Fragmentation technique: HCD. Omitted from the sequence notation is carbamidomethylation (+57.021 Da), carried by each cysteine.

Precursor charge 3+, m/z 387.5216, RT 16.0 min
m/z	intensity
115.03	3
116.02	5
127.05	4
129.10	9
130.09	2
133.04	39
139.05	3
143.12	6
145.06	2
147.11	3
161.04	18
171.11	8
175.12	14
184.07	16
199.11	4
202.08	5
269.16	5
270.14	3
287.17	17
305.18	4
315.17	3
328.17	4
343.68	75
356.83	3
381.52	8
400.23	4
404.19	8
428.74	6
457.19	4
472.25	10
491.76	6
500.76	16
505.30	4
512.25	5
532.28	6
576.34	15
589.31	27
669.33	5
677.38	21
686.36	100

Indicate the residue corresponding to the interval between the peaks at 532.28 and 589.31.
Here the gap is 57.03, a match for glycine (G) with its residue mass of 57.02.

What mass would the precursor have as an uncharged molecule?
A neutral mass of 1159.543 Da follows from (m/z − 1.00728) × 3.

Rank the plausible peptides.
CGSGLPGKNDR
ID confidence: 99%

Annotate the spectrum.
127.05 int GS-H2O | 133.04 a1 | 143.12 int GL-CO | 145.06 int GS | 171.11 int GL | 175.12 y1 | 184.07 int GSG-H2O | 202.08 int GSG | 315.17 int GSGL | 343.68 y6++ | 381.52 parent-H2O+++ | 400.23 y7++ | 404.19 y3 | 428.74 y8++ | 457.19 b5-H2O | 472.25 y9++ | 491.76 y10-H2O++ | 500.76 y10++ | 512.25 int PGKND | 532.28 y4 | 589.31 y5 | 669.33 y6-NH3 | 686.36 y6